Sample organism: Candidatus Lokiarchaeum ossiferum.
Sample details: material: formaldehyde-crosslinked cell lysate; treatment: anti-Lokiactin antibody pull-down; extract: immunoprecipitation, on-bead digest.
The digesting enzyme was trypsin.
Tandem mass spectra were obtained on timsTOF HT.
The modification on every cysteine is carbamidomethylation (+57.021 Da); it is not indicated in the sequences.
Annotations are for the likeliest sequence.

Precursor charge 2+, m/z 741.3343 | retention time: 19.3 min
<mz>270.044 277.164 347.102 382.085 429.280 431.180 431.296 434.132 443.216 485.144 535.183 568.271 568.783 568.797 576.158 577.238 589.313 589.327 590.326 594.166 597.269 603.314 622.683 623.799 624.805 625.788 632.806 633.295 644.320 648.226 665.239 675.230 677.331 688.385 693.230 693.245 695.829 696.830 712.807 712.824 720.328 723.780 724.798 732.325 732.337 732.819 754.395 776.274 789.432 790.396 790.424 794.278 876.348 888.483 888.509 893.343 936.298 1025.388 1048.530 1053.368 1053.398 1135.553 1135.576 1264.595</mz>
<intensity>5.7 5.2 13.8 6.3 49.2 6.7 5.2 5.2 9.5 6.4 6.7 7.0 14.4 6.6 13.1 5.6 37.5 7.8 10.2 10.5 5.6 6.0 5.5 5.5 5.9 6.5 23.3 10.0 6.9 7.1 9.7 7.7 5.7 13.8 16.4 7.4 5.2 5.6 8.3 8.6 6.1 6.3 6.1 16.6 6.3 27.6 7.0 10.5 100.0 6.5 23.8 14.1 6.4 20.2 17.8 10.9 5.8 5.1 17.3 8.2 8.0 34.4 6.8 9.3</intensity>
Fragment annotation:
b3 347.102
y4 429.280
b4 434.132
b5-18 576.158
y5 589.313
b5 594.166
y11-18^2+ 623.799
y11^2+ 632.806
a6 665.239
b6-18 675.230
y6 688.385
b6 693.230
y12^2+ 712.824
parent-18^2+ 732.325
parent-17^2+ 732.819
b7-18 776.274
y7 789.432
b7 794.278
y8 888.509
b8 893.343
a9 1025.388
y9 1048.530
b9 1053.368
y10 1135.553
y11 1264.595
Peptide: GCESCVTVCPGKK [99%]
PTMs: only the fixed ones
Elemental formula: C58H100N18O21S3
Calculated mass: 1480.6473 Da
Bond coverage: 9 of 12
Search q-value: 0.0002
Protein match: pyruvate synthase (NEF87_002875, A0ABY6HSU5)
Residues: 297-309
Taxon: Candidatus Lokiarchaeum
Neutral mass: 1480.654 Da
Residues whose order the peaks leave open: P10-K13